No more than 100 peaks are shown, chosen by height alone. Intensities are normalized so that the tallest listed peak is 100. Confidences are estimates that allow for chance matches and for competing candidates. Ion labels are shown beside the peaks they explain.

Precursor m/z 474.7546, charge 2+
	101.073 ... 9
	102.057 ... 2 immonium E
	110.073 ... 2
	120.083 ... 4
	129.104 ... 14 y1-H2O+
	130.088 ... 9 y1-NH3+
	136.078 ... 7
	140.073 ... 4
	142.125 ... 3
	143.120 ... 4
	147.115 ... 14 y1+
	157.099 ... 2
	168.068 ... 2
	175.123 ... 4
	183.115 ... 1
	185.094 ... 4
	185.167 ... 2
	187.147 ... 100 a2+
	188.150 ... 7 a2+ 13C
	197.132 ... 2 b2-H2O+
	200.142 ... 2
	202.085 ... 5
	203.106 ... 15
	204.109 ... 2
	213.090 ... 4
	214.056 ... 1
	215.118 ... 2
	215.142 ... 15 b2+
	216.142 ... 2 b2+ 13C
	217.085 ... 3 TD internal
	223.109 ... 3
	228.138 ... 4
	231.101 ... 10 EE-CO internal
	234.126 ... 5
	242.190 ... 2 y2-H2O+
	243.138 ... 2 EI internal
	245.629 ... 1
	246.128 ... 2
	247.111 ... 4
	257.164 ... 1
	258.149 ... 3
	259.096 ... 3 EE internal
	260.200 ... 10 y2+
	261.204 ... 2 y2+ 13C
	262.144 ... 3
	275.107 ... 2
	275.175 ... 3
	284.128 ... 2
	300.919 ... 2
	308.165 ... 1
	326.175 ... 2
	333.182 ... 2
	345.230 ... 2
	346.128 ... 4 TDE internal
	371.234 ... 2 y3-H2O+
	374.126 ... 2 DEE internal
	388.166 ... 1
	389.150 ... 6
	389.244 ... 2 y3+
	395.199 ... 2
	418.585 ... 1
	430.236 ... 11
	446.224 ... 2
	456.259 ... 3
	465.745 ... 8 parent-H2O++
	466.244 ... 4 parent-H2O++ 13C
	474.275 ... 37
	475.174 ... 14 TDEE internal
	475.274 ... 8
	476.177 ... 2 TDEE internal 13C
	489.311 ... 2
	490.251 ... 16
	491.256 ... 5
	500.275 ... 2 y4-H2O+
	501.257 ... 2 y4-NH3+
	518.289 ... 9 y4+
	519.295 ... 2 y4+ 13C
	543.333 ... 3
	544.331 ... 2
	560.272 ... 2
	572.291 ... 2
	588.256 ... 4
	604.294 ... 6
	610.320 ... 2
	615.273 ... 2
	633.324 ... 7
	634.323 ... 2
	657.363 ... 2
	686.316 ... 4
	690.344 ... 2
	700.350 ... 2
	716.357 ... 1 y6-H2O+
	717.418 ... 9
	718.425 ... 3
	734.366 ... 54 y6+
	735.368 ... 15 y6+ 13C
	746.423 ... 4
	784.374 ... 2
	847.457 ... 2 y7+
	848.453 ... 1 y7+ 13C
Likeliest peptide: TITDEEIK, probability 99%
Mods: none | Elemental formula: C40H69N9O17 | Monoisotopic mass: 947.4811 Da | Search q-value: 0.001 | Observed mass: 947.495 Da | Residues the ladder does not order: T3-D4

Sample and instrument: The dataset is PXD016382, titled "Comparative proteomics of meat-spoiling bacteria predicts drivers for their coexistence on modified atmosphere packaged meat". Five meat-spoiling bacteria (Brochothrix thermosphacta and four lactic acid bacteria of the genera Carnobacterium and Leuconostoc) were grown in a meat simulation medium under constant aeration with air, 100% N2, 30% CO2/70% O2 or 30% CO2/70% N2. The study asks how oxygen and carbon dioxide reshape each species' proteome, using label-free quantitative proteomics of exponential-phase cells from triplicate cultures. The sample: material: bacterial cells; medium: meat simulation medium; time: exponential growth phase. The peptides result from digestion with trypsin. Recorded with HCD fragmentation (instrument: Q Exactive HF-X).